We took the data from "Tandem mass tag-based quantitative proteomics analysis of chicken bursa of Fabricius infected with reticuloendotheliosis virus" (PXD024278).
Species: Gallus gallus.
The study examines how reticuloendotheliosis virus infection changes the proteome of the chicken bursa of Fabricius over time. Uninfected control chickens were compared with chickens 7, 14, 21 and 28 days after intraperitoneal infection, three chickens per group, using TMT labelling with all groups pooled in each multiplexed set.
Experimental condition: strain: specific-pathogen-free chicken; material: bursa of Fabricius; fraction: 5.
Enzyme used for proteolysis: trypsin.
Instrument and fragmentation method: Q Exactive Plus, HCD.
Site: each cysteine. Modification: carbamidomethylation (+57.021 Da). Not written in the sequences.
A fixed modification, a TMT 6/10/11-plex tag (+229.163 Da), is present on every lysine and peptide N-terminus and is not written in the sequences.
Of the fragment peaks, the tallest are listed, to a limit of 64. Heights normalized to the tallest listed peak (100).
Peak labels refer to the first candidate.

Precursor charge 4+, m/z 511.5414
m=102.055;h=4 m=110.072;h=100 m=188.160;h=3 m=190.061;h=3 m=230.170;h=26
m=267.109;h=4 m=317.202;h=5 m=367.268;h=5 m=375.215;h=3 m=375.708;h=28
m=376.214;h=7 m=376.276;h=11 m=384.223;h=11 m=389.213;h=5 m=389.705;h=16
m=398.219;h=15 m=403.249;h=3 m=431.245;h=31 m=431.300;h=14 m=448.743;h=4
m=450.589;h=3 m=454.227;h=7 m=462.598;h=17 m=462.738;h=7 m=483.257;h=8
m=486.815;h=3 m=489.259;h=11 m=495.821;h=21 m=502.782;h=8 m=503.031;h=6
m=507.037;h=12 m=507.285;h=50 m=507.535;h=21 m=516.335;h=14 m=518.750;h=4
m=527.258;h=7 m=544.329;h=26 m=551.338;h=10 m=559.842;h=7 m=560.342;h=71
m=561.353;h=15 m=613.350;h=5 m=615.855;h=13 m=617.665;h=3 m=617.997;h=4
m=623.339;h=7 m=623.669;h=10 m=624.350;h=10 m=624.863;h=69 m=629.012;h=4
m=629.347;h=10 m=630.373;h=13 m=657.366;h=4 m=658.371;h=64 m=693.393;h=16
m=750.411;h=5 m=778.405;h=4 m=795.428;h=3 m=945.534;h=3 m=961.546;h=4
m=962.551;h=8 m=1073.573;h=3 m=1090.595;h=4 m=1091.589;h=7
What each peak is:
| m/z | ion |
|---|---|
| 376.276 | y1 +K |
| 367.268 | y2^2+ +K |
| 431.300 | y3^2+ +Q |
| 495.821 | y4^2+ +E |
| 560.342 | y5^2+ +E |
| 624.863 | y6^2+ +E |
| 693.393 | y7^2+ +H |
| 462.598 | y7^3+ |
| 750.411 | y8^2+ +N |
| 375.708 | y8^4+ |
| 317.202 | b1 +S |
| 431.245 | b2 +N |
| 544.329 | b3 +L |
| 658.371 | b4 +N |
| 795.428 | b5 +H |
| 398.219 | b5^2+ |
| 462.738 | b6^2+ +E |
| 527.258 | b7^2+ +E |
| 486.815 | y4-H2O^2+ |
| 551.338 | y5-H2O^2+ |
| 615.855 | y6-H2O^2+ |
| 778.405 | b5-NH3 |
| 389.213 | b5-H2O^2+ |
| 389.705 | b5-NH3^2+ |
| 454.227 | b6-NH3^2+ |
| 518.750 | b7-NH3^2+ |
| 403.249 | a2 |
| 516.335 | a3 |
| 630.373 | a4 |
| 507.037 | parent-H2O^4+ |
| 507.285 | parent-NH3^4+ |
| 267.109 | HE internal |
| 102.055 | imm E |
| 110.072 | imm H |
| 230.170 | tag ion |
| 507.535 | parent-NH3^4+ iso1 |
Candidate peptides: {"SNLNHEEEQKK": "99%"}
Modifications: only the fixed ones; Formula: C79[13C]12H150N21[15N]3O28; Calculated mass: 2042.1365 Da; Precursor error: -0.0 ppm; Intensity explained: 81%; Backbone bonds with an ion: 10 of 10; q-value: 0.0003; Source protein: Kinetochore protein SPC25 (SPC25, A0A8V0ZXG0); Position in protein: 94-104; Protein's organism: Gallus gallus